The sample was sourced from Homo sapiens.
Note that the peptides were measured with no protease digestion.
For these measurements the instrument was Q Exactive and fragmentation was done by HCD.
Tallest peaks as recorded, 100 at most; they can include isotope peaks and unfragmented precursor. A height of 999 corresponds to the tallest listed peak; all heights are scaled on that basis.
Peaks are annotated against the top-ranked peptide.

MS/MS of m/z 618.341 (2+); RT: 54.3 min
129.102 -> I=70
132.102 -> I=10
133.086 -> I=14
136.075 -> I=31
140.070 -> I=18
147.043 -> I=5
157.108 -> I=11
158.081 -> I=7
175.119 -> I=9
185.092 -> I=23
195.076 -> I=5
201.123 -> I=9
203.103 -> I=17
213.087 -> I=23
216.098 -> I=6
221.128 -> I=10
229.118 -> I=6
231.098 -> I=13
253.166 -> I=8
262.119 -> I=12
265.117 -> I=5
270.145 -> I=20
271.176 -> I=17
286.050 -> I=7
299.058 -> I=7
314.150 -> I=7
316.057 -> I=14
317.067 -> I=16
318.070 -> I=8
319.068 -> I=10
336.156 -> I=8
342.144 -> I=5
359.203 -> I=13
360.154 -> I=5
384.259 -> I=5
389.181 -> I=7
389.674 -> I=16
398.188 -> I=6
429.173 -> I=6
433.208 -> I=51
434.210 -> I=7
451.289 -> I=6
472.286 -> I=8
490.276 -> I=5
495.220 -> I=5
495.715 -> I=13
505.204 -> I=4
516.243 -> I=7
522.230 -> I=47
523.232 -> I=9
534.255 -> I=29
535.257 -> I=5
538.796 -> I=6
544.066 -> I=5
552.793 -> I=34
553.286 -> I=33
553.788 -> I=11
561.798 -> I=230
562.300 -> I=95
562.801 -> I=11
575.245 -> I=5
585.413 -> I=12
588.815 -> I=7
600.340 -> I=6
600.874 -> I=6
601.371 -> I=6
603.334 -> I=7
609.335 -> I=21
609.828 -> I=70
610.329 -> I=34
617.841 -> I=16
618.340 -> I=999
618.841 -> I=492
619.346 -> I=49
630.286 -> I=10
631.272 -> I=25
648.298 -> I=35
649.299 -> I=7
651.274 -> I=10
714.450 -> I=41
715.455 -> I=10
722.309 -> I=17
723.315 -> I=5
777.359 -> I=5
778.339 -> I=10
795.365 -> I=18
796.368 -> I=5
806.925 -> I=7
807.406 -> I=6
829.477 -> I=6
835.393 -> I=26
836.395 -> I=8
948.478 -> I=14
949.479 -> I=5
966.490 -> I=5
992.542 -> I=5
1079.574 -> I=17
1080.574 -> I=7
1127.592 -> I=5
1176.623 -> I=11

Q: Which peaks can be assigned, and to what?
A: 132.102 y1 +L, 585.413 y5, 714.450 y6 +E, 829.477 y7 +D, 992.542 y8 +Y, 1079.574 y9 +S, 522.230 b4, 651.274 b5 +E, 722.309 b6 +A, 835.393 b7 +I, 948.478 b8 +L, 552.793 b9^2+ +R, 271.176 y2-17, 384.259 y3-17, 505.204 b4-17, 609.335 precursor-18^2+, 609.828 precursor-17^2+, 618.340 precursor^2+, 136.075 imm Y, 523.232 b4 iso1, 610.329 precursor-17^2+ iso1, 618.841 precursor^2+ iso1, 619.346 precursor^2+ iso2, 715.455 y6 iso1, 723.315 b6 iso1, 836.395 b7 iso1, 949.479 b8 iso1, 1080.574 y9 iso1

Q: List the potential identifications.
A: RSYDEAILRL (0.99)

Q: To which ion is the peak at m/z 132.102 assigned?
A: The peak at m/z 132.102 is the ion y1, which here means the last residue (L), charge 1+.

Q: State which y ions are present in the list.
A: y1, y5, y6, y7, y8 and y9.

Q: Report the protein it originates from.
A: Butyrophilin subfamily 2 member A2 (BTN2A2, Q8WVV5), residues 135 to 144.

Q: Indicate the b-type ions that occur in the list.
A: b4, b5, b6, b7, b8 and b9.